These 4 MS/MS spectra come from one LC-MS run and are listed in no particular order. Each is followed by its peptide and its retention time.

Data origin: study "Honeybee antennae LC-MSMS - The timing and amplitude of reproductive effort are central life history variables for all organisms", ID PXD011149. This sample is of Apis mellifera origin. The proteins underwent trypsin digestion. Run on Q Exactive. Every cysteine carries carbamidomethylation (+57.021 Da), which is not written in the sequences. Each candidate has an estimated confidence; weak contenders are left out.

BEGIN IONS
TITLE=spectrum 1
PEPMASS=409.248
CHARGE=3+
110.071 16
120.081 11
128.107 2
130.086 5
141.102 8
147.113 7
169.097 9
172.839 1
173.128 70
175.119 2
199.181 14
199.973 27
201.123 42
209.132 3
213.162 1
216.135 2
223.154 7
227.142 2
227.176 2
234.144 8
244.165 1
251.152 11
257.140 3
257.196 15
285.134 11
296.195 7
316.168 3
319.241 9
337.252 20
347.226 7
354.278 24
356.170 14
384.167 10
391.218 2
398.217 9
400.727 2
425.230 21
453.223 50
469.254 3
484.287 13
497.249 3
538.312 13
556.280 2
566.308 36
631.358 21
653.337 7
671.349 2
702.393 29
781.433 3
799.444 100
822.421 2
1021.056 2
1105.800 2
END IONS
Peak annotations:
ion	m/z
y_1	147.11
y_2	234.14
y_3	347.23
y_4	484.29
y_5	631.36
y_6	702.39
y_7	799.44
b_2	201.12
y_1-NH3	130.09
y_2-H2O	216.14
y_7-H2O	781.43
y_7-H2O^2	391.22
b_3-H2O	296.20
a_2	173.13
PA-CO internal	141.10
PA internal	169.10
LI-CO internal	199.18
HI-CO internal	223.15
LI internal	227.18
HI internal	251.15
FH-CO internal	257.14
FH internal	285.13
PAF internal	316.17
AFH internal	356.17
FHI internal	398.22
PAFH internal	453.22
AFHI internal	469.25
PAFHI internal	566.31
PAFHIS internal	653.34
H immonium	110.07
F immonium	120.08
Best hit: ISLIPAFHISK
Estimated confidence: 99%
Other candidates: none found
Retention time: 61.4 min

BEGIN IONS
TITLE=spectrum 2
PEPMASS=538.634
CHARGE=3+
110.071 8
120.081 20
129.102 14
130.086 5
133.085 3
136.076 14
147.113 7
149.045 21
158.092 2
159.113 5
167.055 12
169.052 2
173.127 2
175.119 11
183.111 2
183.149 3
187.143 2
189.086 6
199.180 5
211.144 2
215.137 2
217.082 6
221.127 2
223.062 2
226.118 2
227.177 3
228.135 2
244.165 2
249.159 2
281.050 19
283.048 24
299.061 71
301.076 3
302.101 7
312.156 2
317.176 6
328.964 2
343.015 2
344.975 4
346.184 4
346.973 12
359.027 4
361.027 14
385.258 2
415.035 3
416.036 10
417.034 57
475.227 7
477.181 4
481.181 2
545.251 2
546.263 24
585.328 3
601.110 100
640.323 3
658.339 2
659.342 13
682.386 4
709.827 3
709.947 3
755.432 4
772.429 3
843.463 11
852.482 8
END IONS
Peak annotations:
ion	m/z
y_1	175.12
y_3	346.18
y_4	475.23
y_5	546.26
y_6	659.34
y_7	772.43
y_8	843.46
b_2	217.08
b_5	545.25
b_6	658.34
y_1-NH3	158.09
b_6-H2O	640.32
a_2	189.09
Best hit: SETINLLALLAENGR
Estimated confidence: 99%
Other candidates: none found
Retention time: 97.9 min

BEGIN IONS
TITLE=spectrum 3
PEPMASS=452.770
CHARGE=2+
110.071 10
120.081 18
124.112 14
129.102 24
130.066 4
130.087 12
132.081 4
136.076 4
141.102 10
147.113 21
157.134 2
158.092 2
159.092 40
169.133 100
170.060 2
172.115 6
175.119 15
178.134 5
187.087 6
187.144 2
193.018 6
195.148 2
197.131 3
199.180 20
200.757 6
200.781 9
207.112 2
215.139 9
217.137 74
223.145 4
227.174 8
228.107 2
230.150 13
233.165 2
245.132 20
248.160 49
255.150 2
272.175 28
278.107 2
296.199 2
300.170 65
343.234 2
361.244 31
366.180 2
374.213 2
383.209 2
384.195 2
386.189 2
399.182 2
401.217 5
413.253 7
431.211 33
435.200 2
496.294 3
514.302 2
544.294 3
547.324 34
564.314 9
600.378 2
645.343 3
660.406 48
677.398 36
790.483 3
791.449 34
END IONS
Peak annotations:
ion	m/z
y_1	147.11
y_2	248.16
y_3	361.24
y_4	547.32
y_5	660.41
y_6	791.45
b_2	245.13
b_4	544.29
y_1-H2O	129.10
y_1-NH3	130.09
y_2-H2O	230.15
y_3-H2O	343.23
a_2	217.14
IT-CO internal	187.14
IT internal	215.14
LW-CO internal	272.18
LW internal	300.17
WIT-H2O internal	383.21
WIT internal	401.22
LWI internal	413.25
MLW internal	431.21
LWIT internal	514.30
W immonium	159.09
Best hit: IMLWITK
Estimated confidence: 99%
Other candidates: none found
Retention time: 54.9 min

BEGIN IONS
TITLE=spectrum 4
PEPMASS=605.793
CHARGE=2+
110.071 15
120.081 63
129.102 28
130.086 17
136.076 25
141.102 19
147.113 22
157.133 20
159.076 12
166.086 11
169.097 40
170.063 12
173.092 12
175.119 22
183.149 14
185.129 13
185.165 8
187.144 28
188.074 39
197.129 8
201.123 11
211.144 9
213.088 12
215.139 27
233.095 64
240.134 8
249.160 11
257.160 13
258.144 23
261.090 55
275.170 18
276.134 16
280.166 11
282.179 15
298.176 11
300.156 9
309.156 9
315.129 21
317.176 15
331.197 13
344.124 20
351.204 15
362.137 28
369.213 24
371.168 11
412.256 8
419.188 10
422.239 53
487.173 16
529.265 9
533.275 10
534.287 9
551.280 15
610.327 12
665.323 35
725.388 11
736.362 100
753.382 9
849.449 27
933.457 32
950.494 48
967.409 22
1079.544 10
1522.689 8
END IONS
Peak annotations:
ion	m/z
y_1	147.11
y_2	275.17
y_3	422.24
y_4	551.28
y_5	665.32
y_6	736.36
y_7	849.45
y_8	950.49
y_9	1079.54
b_2	261.09
b_3	362.14
y_1-H2O	129.10
y_1-NH3	130.09
y_2-H2O	257.16
y_2-NH3	258.14
y_4-H2O	533.28
y_8-NH3	933.46
b_3-H2O	344.12
a_2	233.10
LA-CO internal	157.13
LA internal	185.13
TL-CO internal	187.14
TL-H2O internal	197.13
TL internal	215.14
FQ internal	276.13
ANE internal	315.13
F immonium	120.08
Best hit: METLANEFQK
Estimated confidence: 99%
Other candidates: none found
Retention time: 28.8 min